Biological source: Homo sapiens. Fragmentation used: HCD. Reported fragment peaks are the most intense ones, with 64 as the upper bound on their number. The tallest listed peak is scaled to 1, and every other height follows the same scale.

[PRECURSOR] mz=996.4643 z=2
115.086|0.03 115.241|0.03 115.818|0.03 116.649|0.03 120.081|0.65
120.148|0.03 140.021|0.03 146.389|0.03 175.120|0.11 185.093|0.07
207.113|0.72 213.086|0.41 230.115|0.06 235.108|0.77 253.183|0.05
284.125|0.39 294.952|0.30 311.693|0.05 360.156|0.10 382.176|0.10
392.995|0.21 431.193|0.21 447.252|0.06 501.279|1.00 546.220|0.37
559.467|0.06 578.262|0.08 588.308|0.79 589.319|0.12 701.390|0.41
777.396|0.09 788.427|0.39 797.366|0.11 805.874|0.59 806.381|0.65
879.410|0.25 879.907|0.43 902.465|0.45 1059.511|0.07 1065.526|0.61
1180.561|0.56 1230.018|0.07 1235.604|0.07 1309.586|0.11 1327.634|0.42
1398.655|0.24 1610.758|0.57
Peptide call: SFFPDAFDYNSLSPTQR (confident)
Elemental formula: C91H126N22O29; Monoisotopic mass: 1990.9061 Da; Protein: Smoothelin-like protein 2 (SMTNL2, Q2TAL5); Protein positions: 392-408; Species: Homo sapiens; Observed mass: 1990.914 Da
Labelled peaks: 120.081 (immonium F); 175.120 (y1); 185.093 (int(SP)); 207.113 (a2); 213.086 (int(PD)); 230.115 (int(TQ)); 235.108 (b2); 284.125 (int(PDA)); 360.156 (int(FPD)); 382.176 (b3); 431.193 (int(FPDA)); 501.279 (y4); 546.220 (int(PDAFD)); 588.308 (y5); 701.390 (y6); 788.427 (y7); 797.366 (y14-NH3 2+); 805.874 (y14 2+); 806.381 (y14 2+ isotope); 879.410 (y15 2+); 879.907 (y15 2+ isotope); 902.465 (y8); 1065.526 (y9); 1180.561 (y10); 1327.634 (y11); 1398.655 (y12); 1610.758 (y14)